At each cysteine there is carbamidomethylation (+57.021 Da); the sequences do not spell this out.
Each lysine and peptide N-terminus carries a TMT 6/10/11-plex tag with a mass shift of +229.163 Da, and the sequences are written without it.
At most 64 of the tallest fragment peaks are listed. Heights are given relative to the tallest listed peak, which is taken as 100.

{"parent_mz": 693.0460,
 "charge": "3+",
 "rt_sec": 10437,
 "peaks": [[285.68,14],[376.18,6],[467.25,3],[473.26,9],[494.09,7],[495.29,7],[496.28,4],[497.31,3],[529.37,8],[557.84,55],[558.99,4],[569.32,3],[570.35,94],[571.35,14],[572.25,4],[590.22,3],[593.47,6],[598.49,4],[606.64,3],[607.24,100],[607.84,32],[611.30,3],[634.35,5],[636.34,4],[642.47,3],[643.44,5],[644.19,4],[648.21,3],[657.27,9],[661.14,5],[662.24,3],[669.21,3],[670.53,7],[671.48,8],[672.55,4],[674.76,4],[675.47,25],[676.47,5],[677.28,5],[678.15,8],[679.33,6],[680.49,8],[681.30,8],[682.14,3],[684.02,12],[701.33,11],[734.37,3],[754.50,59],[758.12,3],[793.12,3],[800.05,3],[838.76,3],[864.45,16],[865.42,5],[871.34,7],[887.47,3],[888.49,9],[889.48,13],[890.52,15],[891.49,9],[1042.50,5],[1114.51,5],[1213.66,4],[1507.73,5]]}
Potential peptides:
1. TCVPALDAGVYMPPK	confident, 99%
Modified residues: only the fixed ones
Monoisotopic mass: 2076.1154 Da
Mass error: +0.4 ppm
Explained intensity: 59%
Bond coverage: 9 of 14
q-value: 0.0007
Species: Mus musculus
Peak identities: y3++ = 285.68; y1 = 376.18; y2 = 473.26; b8++ = 529.37; b9++ = 557.84; y3 = 570.35; y3 iso1 = 571.35; b3 = 590.22; b10++ = 607.24; b4-H2O = 669.21; y4 = 701.33; b12++ = 754.50; y5 = 864.45; y5 iso1 = 865.42; b6 = 871.34; b9 = 1114.51; b10 = 1213.66; b12 = 1507.73

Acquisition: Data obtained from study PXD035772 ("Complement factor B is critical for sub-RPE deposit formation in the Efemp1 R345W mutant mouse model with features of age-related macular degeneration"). Species sampled: Mus musculus. Peptides were produced with trypsin as the protease. Measured on Orbitrap Fusion Lumos (CID). Fragment m/z values are accurate only to about 0.5.